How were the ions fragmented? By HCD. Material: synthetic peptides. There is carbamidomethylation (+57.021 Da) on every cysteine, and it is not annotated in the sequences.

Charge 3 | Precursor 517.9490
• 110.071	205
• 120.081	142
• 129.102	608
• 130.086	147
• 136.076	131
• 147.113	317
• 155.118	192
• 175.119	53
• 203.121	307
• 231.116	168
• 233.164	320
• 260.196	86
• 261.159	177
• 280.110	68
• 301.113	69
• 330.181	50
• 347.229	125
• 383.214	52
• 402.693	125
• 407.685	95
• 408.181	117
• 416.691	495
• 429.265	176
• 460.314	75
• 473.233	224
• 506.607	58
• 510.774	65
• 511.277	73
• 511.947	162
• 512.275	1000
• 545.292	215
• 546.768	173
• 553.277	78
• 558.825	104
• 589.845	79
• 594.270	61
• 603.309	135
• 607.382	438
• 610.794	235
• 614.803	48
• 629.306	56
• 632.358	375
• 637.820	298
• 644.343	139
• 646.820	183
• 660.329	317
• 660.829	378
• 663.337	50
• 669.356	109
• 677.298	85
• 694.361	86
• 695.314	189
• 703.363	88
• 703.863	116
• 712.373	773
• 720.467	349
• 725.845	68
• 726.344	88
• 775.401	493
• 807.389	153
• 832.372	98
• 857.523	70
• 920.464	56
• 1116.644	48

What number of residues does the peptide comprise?
13 residues in total.

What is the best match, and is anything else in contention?
KCFSATHIFISIK (confidence 99%)

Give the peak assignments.
Imm-H at 110.071, Imm-F at 120.081, y1-H2O at 129.102, y1-NH3 at 130.086, y1 at 147.113, internal IF-CO at 233.164, y2 at 260.196, internal IF at 261.159, y3 at 347.229, b7-H2O 2+ at 407.685, b7-NH3 2+ at 408.181, b7 2+ at 416.691, y7 2+ at 429.265, y4 at 460.314, b8 2+ at 473.233, precursor-H2O 3+ at 511.947, precursor-NH3 3+ at 512.275, b9 2+ at 546.768, y10 2+ at 558.825, b5 at 594.270, b10 2+ at 603.309, y5 at 607.382, y11 2+ at 632.358, b11-H2O 2+ at 637.820, b11 2+ at 646.820, b12-H2O 2+ at 694.361, b6 at 695.314, b12 2+ at 703.363, y12-NH3 2+ at 703.863, y12 2+ at 712.373, y6 at 720.467, b7 at 832.372, y7 at 857.523, y10 at 1116.644

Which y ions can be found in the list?
y1, y2, y3, y4, y5, y6, y7, y10, y11 and y12.